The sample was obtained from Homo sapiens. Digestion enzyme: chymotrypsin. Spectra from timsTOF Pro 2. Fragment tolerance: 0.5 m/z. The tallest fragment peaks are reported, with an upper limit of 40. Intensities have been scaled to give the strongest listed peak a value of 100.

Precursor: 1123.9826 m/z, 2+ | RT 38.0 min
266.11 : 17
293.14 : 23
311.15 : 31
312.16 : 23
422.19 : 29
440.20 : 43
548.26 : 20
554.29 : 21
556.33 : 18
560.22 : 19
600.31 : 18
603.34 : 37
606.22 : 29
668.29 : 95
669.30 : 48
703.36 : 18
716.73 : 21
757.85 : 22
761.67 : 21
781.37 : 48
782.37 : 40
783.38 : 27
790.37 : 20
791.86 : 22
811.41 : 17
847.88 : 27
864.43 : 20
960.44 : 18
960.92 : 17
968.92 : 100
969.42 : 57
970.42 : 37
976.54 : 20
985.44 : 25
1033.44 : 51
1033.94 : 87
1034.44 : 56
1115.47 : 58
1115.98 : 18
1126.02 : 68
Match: ETMEDIDKNADGFIDLEEY
Chance of being right: 0.90
Modified residues: none
Bond coverage: 8 of 18
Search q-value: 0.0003
Protein's organism: Homo sapiens
Observed mass: 2245.951 Da
Specificity: one end was not made by the enzyme
Annotation:
266.11 : 17 ?
293.14 : 23 y2-H2O
311.15 : 31 y2
312.16 : 23 ?
422.19 : 29 y3-H2O
440.20 : 43 y3
548.26 : 20 ?
554.29 : 21 ?
556.33 : 18 ?
560.22 : 19 ?
600.31 : 18 ?
603.34 : 37 ?
606.22 : 29 b5
668.29 : 95 y5
669.30 : 48 y5 iso1
703.36 : 18 ?
716.73 : 21 ?
757.85 : 22 ?
761.67 : 21 ?
781.37 : 48 y6
782.37 : 40 ?
783.38 : 27 ?
790.37 : 20 b14^2
791.86 : 22 ?
811.41 : 17 ?
847.88 : 27 b15^2
864.43 : 20 ?
960.44 : 18 ?
960.92 : 17 ?
968.92 : 100 b17^2
969.42 : 57 ?
970.42 : 37 ?
976.54 : 20 ?
985.44 : 25 y8
1033.44 : 51 b18^2
1033.94 : 87 ?
1034.44 : 56 ?
1115.47 : 58 prec-H2O^2
1115.98 : 18 ?
1126.02 : 68 ?